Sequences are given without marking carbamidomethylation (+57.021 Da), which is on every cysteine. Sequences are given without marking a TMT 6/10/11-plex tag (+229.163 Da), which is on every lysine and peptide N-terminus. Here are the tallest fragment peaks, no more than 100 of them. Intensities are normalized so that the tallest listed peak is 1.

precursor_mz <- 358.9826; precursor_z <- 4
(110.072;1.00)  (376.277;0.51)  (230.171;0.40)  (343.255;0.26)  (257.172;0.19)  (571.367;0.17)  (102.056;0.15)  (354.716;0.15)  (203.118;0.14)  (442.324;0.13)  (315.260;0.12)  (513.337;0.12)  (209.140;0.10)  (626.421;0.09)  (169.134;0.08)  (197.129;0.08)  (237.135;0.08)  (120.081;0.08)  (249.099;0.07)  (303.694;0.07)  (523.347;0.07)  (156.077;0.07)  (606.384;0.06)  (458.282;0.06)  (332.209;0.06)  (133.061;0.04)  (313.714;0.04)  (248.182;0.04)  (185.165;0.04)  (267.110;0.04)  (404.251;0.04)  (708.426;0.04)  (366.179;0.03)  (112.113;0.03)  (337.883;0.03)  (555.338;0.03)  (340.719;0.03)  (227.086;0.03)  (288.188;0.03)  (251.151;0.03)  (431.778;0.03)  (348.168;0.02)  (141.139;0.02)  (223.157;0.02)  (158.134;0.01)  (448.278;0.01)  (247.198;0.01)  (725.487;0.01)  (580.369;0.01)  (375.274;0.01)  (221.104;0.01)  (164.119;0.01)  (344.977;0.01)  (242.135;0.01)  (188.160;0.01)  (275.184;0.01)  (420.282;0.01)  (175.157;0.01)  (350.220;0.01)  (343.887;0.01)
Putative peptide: IVEHVLHK
Match confidence: very strong, 99%
Could also be: none
Modified residues: only the fixed ones | Elemental formula: C61[13C]8H115N15[15N]2O15 | Precursor mass error: +3.2 ppm | Backbone bonds with an ion: 7 of 7 | Protein: Sorting nexin 20 (SNX20, A0A669B5W8) | Position in protein: 80-87 | Organism: Oreochromis niloticus | Measured neutral mass: 1431.901 Da | Order not shown by the fragments: none
Peak annotations:
102.056	E immonium
110.072	H immonium
209.140	internal-HV-CO
223.157	internal-LH-CO
230.171	tag ion
237.135	internal-HV
249.099	internal-EH-H2O
251.151	internal-LH
257.172	y2++
267.110	internal-EH
288.188	y5+++
313.714	y3++
315.260	a1+
343.255	b1+
348.168	internal-VEH-H2O
350.220	internal-HVL
354.716	b4++
366.179	internal-VEH
376.277	y1+
404.251	b5++
431.778	y5++
442.324	b2+
513.337	y2+
571.367	b3+
626.421	y3+
708.426	b4+
725.487	y4+

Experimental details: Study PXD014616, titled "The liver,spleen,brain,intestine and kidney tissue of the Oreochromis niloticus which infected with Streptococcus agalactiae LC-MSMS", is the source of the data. Biological source: Oreochromis niloticus niloticus. The sample: fraction: 5. Proteins were proteolysed with trypsin. Setup: Q Exactive, HCD.